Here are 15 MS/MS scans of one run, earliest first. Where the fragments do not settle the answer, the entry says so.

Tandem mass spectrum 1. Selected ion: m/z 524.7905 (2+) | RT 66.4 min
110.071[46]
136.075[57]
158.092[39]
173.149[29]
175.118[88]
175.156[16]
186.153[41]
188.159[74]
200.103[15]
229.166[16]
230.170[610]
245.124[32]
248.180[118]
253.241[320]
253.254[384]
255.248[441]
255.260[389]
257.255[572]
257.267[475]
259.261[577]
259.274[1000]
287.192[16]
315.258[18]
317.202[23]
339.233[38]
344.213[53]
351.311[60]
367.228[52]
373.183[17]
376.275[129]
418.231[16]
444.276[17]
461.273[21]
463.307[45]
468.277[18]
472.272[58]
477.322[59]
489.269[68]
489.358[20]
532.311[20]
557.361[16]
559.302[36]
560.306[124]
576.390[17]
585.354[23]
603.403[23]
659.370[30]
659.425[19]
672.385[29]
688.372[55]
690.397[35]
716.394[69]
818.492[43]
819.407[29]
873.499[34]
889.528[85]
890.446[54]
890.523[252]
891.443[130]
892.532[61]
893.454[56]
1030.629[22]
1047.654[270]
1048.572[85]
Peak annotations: 175.118 (y1+), 688.372 (y8+), 418.231 (b2+), 489.269 (b3+), 560.306 (b4+), 659.370 (b5+), 716.394 (b6+), 158.092 (y1-NH3+), 245.124 (y2-NH3+), 373.183 (y4-NH3+), 461.273 (a3+), 532.311 (a4+), 1048.572 (p+), 230.170 (whole tag)
Best hit: [+229.1629]-MGAAVGASR
Estimated confidence: highly likely, 90%
Alternatives: nothing close

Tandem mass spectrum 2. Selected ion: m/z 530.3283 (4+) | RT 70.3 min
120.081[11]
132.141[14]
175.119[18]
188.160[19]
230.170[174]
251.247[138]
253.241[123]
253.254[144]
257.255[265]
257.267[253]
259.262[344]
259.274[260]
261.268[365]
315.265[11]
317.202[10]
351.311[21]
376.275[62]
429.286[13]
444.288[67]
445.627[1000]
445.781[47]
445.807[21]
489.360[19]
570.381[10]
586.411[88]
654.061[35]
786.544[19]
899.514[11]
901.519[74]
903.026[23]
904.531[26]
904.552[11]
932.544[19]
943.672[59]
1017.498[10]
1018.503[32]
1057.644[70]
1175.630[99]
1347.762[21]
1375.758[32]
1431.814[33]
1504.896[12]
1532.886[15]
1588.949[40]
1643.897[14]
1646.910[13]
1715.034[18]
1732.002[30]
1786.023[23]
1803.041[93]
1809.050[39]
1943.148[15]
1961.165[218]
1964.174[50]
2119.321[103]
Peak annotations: 376.275 (y1+), 489.360 (y2+), 586.411 (y3+), 943.672 (y4+), 317.202 (b1+), 932.544 (b4+), 1175.630 (b6+), 1532.886 (b7+), 904.552 (a4+), 1504.896 (a7+), 230.170 (whole tag)
Best hit: [+229.1629]-SK[+229.1629]EEQDK[+229.1629]PIK[+229.1629]
Estimated confidence: highly likely, 90%
Alternatives: nothing close

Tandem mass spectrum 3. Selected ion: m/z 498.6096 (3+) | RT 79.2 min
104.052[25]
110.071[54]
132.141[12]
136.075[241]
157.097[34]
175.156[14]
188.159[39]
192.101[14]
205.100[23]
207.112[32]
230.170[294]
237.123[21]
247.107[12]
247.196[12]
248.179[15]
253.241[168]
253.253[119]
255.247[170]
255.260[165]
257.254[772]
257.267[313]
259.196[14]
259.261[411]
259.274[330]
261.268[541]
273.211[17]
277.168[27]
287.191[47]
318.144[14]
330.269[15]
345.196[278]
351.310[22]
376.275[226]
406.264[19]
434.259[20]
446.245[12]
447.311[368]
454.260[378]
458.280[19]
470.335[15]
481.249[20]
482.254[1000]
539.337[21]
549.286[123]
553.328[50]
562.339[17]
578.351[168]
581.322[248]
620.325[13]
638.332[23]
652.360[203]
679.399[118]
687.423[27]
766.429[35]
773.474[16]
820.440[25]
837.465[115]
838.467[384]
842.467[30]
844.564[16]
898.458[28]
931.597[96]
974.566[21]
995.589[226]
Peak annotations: 376.275 (y1+), 447.311 (y2+), 578.351 (y3+), 679.399 (y4+), 842.467 (y5+), 345.196 (b1+), 482.254 (b2+), 581.322 (b3+), 652.360 (b4+), 898.458 (b6-H2O+), 454.260 (a2+), 553.328 (a3+), 104.052 (M immonium), 110.071 (H immonium), 136.075 (Y immonium), 230.170 (whole tag)
Best hit: [+229.1629]-DHVAYTMAK[+229.1629]
Estimated confidence: almost certain, 99%
Alternatives: nothing close

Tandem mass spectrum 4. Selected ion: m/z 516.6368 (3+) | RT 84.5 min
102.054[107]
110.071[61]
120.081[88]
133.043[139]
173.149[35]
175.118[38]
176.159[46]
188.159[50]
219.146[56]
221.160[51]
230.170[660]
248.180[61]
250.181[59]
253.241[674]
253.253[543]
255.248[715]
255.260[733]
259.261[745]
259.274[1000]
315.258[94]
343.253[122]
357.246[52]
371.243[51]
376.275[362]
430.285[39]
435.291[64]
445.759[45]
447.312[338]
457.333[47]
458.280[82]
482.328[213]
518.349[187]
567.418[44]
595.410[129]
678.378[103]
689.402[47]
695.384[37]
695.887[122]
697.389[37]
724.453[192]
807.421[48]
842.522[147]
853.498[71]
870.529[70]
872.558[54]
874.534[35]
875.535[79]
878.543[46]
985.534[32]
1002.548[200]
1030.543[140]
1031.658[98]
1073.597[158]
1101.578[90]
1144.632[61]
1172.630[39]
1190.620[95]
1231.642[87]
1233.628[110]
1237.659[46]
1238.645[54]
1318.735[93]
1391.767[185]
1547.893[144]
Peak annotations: 376.275 (y1+), 447.312 (y2+), 518.349 (y3+), 678.378 (y4+), 807.421 (y5+), 343.253 (b1+), 250.181 (b2++), 371.243 (b4++), 870.529 (b5+), 1030.543 (b6+), 1172.630 (b8+), 430.285 (y2-NH3+), 482.328 (b2-NH3+), 595.410 (b3-NH3+), 724.453 (b4-NH3+), 853.498 (b5-NH3+), 315.258 (a1+), 842.522 (a5+), 1144.632 (a8+), 1547.893 (p+), 102.054 (E immonium), 133.043 (C(cam) immonium), 230.170 (whole tag)
Best hit: [+229.1629]-LRIEEC[+57.0215]AAK[+229.1629]
Estimated confidence: almost certain, 99%
Alternatives: nothing close

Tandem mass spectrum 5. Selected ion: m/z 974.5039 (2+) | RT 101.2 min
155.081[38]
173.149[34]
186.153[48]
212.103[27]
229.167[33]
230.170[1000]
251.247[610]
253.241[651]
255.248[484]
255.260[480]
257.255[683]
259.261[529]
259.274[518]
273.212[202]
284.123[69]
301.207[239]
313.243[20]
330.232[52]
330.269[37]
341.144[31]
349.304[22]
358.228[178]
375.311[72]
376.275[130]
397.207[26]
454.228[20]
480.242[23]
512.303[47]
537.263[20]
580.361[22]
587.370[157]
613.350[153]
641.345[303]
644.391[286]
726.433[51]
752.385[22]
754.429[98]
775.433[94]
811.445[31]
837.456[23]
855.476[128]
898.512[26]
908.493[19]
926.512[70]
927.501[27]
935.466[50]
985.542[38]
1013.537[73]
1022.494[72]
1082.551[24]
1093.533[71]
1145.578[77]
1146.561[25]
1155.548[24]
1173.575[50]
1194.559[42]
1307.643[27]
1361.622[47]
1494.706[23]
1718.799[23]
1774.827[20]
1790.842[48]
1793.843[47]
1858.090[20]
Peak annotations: 376.275 (y1+), 587.370 (y3+), 644.391 (y4+), 775.433 (y5+), 935.466 (y6+), 1022.494 (y7+), 1093.533 (y8+), 301.207 (b1+), 358.228 (b2+), 512.303 (b4+), 641.345 (b5+), 754.429 (b6+), 855.476 (b7+), 926.512 (b8+), 1013.537 (b9+), 1173.575 (b10+), 273.212 (a1+), 330.232 (a2+), 613.350 (a5+), 726.433 (a6+), 898.512 (a8+), 1145.578 (a10+), 212.103 (GPG internal), 284.123 (PGE internal), 341.144 (GPGE internal), 397.207 (PGEL internal), 230.170 (whole tag)
Best hit: [+229.1629]-AGPGELTASC[+57.0215]MGPNK[+229.1629]
Estimated confidence: almost certain, 99%
Alternatives: nothing close

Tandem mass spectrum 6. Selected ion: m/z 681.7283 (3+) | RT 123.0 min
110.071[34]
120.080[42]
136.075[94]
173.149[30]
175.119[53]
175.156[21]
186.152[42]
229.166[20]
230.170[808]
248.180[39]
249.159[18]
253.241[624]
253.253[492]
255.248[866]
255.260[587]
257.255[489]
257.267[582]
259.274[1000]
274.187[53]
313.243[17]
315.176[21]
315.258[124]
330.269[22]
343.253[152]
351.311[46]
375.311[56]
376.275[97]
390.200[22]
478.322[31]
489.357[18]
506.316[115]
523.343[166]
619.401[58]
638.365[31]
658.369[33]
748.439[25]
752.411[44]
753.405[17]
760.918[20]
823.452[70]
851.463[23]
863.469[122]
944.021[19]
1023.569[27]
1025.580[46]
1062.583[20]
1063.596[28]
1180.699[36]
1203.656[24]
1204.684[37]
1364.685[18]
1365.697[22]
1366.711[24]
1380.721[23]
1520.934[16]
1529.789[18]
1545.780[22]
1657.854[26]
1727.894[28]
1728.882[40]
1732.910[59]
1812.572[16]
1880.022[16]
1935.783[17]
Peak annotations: 376.275 (y1+), 523.343 (y2+), 638.365 (y3+), 752.411 (y4+), 823.452 (y5+), 1180.699 (y6+), 343.253 (b1+), 506.316 (b2+), 619.401 (b3+), 748.439 (b4+), 863.469 (b5+), 760.918 (b9++), 315.258 (a1+), 478.322 (a2+), 120.080 (F immonium), 136.075 (Y immonium), 230.170 (whole tag)
Best hit: [+229.1629]-LYLEDK[+229.1629]ANDFK[+229.1629]
Estimated confidence: almost certain, 99%
Alternatives: nothing close

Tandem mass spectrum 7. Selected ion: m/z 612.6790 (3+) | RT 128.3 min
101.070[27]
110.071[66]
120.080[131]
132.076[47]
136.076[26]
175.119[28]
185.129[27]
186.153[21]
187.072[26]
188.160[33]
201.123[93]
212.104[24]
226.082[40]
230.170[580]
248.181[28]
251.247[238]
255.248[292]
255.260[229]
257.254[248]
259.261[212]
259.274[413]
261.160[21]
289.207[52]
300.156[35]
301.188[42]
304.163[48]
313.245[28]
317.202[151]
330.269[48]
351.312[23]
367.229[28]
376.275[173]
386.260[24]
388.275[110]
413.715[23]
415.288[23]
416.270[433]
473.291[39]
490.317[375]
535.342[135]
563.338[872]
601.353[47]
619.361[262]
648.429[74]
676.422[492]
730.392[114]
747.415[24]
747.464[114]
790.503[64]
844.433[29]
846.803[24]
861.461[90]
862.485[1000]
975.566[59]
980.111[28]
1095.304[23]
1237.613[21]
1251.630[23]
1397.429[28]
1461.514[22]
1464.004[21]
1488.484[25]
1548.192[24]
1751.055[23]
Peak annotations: 376.275 (y1+), 490.317 (y2+), 619.361 (y3+), 747.415 (y4+), 861.461 (y5+), 317.202 (b1+), 416.270 (b2+), 563.338 (b3+), 676.422 (b4+), 747.464 (b5+), 862.485 (b6+), 975.566 (b7+), 473.291 (y2-NH3+), 601.353 (y3-H2O+), 730.392 (y4-NH3+), 844.433 (y5-NH3+), 289.207 (a1+), 388.275 (a2+), 535.342 (a3+), 648.429 (a4+), 185.129 (LA internal), 187.072 (AD internal), 261.160 (FL internal), 300.156 (LAD internal), 101.070 (Q immonium), 120.080 (F immonium), 230.170 (whole tag)
Best hit: [+229.1629]-SVFLADINQENK[+229.1629]
Estimated confidence: almost certain, 99%
Alternatives: nothing close

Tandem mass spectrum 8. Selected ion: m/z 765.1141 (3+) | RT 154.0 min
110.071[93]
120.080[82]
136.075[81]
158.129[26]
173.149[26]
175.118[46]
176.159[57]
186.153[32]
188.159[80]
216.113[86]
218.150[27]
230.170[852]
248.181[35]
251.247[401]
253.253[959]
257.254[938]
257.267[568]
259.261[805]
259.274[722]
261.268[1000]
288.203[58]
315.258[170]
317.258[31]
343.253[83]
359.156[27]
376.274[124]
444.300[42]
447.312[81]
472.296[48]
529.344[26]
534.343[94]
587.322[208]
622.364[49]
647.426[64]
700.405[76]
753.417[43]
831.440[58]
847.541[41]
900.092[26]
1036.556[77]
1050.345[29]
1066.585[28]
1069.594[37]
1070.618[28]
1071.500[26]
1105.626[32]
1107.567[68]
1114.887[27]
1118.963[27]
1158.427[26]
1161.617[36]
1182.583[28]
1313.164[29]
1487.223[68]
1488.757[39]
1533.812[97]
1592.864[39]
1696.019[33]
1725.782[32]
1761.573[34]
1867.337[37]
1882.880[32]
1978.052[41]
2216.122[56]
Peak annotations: 376.274 (y1+), 447.312 (y2+), 534.343 (y3+), 647.426 (y4+), 847.541 (y6+), 1105.626 (y8+), 343.253 (b1+), 472.296 (b2+), 587.322 (b3+), 700.405 (b4+), 831.440 (b5+), 1533.812 (b9+), 315.258 (a1+), 444.300 (a2+), 230.170 (whole tag)
Best hit: [+229.1629]-IEDLMK[+229.1629]EESILSAK[+229.1629]
Estimated confidence: highly likely, 90%
Alternatives: nothing close

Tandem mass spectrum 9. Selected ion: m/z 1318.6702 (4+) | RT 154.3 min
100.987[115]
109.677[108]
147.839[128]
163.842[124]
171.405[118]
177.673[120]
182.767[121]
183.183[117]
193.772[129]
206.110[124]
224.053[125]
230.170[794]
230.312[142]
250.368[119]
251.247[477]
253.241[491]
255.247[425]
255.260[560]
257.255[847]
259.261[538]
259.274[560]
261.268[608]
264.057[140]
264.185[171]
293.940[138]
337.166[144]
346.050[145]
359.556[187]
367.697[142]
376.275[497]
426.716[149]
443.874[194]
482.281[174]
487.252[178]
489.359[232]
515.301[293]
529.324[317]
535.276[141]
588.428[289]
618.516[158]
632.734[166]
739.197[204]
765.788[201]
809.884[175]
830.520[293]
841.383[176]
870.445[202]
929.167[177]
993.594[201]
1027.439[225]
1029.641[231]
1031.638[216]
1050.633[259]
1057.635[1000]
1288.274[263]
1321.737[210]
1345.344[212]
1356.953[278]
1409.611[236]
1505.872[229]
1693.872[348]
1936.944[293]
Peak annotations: 376.275 (y1+), 489.359 (y2+), 588.428 (y3+), 830.520 (y6+), 993.594 (y7+), 515.301 (b3+), 1057.635 (b6+), 529.324 (b6++), 1029.641 (a6+), 230.170 (whole tag)
Best hit: [+229.1629]-AVDK[+229.1629]GQPPGDDYC[+57.0215]TFPITIDDK[+229.1629]NDNNPEFGAAQYAGNVLK[+229.1629]
Estimated confidence: about even, 60%
Alternatives: nothing close

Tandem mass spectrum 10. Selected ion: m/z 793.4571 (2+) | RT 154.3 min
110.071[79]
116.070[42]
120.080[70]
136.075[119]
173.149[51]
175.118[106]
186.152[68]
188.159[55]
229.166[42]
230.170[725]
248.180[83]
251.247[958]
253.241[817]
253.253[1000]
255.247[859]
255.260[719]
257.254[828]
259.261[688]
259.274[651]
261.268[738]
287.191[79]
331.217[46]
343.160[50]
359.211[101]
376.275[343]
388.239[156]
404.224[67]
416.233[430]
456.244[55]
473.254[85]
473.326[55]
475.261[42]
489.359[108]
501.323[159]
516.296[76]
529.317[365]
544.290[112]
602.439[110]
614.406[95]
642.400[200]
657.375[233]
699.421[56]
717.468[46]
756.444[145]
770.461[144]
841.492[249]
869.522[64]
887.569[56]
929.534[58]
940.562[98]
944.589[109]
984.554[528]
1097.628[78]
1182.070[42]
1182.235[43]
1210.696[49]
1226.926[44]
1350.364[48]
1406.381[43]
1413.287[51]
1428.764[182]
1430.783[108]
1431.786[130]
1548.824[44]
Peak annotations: 175.118 (y1+), 404.224 (y3+), 929.534 (y8+), 359.211 (b1+), 473.254 (b2+), 544.290 (b3+), 657.375 (b4+), 770.461 (b5+), 841.492 (b6+), 940.562 (b7+), 331.217 (a1+), 516.296 (a3+), 230.170 (whole tag)
Best hit: [+229.1629]-ENALLAVIEQTR
Estimated confidence: highly likely, 90%
Alternatives: nothing close
Probable co-eluting peptide: [+229.1629]-GELIGGLDIIK[+229.1629] [z=2] - 376.275 (y1+), 416.233 (b2+), 489.359 (y2+), 529.317 (b3+), 602.439 (y3+), 642.400 (b4+), 699.421 (b5+), 717.468 (y4+), 756.444 (b6+), 869.522 (b7+), 887.569 (y6+), 944.589 (y7+), 984.554 (b8+)

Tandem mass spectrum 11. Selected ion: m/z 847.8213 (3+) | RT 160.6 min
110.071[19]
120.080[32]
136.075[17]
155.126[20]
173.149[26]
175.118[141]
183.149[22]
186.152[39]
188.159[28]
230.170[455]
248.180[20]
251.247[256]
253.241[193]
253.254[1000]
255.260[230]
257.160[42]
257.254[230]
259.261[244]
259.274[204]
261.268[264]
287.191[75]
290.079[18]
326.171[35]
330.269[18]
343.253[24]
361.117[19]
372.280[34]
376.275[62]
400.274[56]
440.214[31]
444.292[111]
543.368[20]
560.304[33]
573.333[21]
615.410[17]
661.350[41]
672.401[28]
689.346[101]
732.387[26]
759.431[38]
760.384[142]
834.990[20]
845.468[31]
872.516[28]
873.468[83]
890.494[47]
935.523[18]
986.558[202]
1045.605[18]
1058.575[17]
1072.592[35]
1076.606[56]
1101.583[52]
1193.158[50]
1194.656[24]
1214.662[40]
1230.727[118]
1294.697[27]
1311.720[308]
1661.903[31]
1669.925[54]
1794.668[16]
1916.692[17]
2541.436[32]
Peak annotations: 175.118 (y1+), 444.292 (y4+), 573.333 (y5+), 672.401 (y6+), 759.431 (y7+), 872.516 (y8+), 986.558 (y9+), 1101.583 (y10+), 1214.662 (y11+), 1311.720 (y12+), 834.990 (y13++), 287.191 (b1+), 400.274 (b2+), 560.304 (b3+), 689.346 (b4+), 760.384 (b5+), 873.468 (b6+), 1230.727 (b7+), 1669.925 (b11+), 935.523 (b13++), 257.160 (y2-NH3+), 1294.697 (y12-NH3+), 372.280 (a2+), 661.350 (a4+), 732.387 (a5+), 845.468 (a6+), 2541.436 (p+), 326.171 (PLD internal), 361.117 (C[+57.0215]EA internal), 440.214 (PLDN internal), 230.170 (whole tag)
Best hit: [+229.1629]-GIC[+57.0215]EALK[+229.1629]PLDNLSVEGLVR
Estimated confidence: almost certain, 99%
Alternatives: nothing close

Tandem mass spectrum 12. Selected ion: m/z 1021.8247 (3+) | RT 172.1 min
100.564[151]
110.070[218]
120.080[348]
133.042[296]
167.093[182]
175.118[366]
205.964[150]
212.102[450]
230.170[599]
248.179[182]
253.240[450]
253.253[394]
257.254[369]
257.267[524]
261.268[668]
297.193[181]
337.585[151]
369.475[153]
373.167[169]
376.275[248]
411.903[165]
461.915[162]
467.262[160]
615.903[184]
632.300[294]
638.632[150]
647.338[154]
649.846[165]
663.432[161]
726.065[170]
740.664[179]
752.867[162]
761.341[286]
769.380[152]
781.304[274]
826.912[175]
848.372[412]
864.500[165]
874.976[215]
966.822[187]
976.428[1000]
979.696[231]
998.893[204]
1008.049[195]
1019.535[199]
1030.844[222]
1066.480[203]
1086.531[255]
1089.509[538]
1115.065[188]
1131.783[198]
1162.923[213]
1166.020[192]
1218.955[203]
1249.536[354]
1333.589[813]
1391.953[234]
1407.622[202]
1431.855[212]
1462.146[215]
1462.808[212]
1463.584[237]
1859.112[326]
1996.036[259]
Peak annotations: 175.118 (y1+), 781.304 (y6+), 1333.589 (y11+), 632.300 (b3+), 761.341 (b4+), 848.372 (b5+), 976.428 (b6+), 1089.509 (b7+), 1249.536 (b8+), 133.042 (C(cam) immonium), 230.170 (whole tag)
Best hit: [+229.1629]-NC[+57.0215]QESQLC[+57.0215]VVAVLPNILDC[+57.0215]QSAC[+57.0215]R
Estimated confidence: highly likely, 90%
Alternatives: nothing close

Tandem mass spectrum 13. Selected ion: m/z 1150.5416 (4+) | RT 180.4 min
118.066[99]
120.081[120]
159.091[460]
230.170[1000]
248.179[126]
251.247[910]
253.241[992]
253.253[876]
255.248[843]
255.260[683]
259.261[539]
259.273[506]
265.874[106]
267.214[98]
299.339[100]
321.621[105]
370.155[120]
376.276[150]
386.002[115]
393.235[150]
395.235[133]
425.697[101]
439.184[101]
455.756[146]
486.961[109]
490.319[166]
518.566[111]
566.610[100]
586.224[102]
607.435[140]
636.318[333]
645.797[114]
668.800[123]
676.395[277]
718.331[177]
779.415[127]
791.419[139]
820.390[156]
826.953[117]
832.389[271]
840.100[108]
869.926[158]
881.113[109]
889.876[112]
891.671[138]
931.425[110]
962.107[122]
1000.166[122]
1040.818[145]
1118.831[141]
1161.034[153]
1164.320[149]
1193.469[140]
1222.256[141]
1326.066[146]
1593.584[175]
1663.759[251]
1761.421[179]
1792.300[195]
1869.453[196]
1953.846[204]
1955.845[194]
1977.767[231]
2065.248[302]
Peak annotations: 376.276 (y1+), 490.319 (y2+), 676.395 (y3+), 791.419 (y4+), 393.235 (b1+), 636.318 (b3+), 668.800 (b9++), 718.331 (b10++), 1663.759 (b12+), 832.389 (b12++), 1953.846 (b28-NH3++), 120.081 (F immonium), 159.091 (W immonium), 230.170 (whole tag)
Best hit: [+229.1629]-YQDDRDDQAVIDWVQENFEC[+57.0215]C[+57.0215]GVESYK[+229.1629]DWNK[+229.1629]
Estimated confidence: highly likely, 85%
Alternatives: nothing close

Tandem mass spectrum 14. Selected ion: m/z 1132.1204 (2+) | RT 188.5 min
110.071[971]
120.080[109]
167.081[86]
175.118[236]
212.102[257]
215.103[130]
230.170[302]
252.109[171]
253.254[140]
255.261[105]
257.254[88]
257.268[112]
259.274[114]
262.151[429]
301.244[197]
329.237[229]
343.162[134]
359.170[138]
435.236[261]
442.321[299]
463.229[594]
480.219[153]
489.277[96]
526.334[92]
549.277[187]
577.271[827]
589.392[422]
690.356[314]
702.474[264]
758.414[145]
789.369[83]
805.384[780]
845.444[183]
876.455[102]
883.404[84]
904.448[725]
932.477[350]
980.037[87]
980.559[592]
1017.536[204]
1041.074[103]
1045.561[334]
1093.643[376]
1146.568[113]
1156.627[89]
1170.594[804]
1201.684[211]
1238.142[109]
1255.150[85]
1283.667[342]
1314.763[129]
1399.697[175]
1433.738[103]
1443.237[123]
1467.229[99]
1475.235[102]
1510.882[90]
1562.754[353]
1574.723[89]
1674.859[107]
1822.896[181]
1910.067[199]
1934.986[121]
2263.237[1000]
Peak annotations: 175.118 (y1+), 1170.594 (y10+), 1283.667 (y11+), 1674.859 (y14+), 1934.986 (y16+), 329.237 (b1+), 442.321 (b2+), 589.392 (b3+), 702.474 (b4+), 980.559 (b6+), 1093.643 (b7+), 301.244 (a1+), 2263.237 (p+), 120.080 (F immonium), 230.170 (whole tag)
Best hit: [+229.1629]-VLFLYDIPPETTEEVLR
Estimated confidence: highly likely, 90%
Alternatives: nothing close

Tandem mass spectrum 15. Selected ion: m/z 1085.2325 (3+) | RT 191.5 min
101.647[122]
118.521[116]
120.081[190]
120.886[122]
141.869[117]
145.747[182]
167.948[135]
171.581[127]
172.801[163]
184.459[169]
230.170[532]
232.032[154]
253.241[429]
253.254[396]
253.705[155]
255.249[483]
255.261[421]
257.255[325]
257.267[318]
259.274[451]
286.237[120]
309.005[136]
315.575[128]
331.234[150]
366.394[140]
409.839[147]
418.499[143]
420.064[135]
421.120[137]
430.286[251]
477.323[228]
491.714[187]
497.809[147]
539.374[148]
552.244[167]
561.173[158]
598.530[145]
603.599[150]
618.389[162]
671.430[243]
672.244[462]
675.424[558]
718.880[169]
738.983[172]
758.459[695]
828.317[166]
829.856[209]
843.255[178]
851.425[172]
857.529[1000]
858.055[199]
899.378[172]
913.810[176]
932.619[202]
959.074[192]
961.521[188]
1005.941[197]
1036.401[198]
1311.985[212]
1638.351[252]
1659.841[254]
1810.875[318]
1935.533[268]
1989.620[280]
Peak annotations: 477.323 (y2+), 675.424 (y4+), 430.286 (b2+), 671.430 (b4+), 758.459 (b5+), 857.529 (b6+), 961.521 (y7-NH3+), 672.244 (PSEEND internal), 120.081 (F immonium), 230.170 (whole tag)
Best hit: [+229.1629]-SLLQSVPSEENDVSAFTELMTAPTTK[+229.1629]
Estimated confidence: about even, 60%
Alternatives: nothing close

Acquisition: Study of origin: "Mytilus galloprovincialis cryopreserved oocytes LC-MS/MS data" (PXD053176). The sample under study is from Mytilus galloprovincialis. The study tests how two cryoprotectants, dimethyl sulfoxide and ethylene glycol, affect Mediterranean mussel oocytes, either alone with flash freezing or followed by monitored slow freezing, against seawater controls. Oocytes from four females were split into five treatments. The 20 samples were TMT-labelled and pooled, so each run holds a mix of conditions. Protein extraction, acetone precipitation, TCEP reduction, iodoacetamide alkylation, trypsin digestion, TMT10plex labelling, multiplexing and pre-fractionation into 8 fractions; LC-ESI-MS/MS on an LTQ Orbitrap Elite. Conditions of this sample: material: oocytes; multiplexed conditions: seawater control, DMSO 1.5 M, ethylene glycol 1.5 M, each cryoprotectant with flash freezing or monitored slow freezing; fraction: 5. Protease used: trypsin. Recorded on LTQ Orbitrap Elite.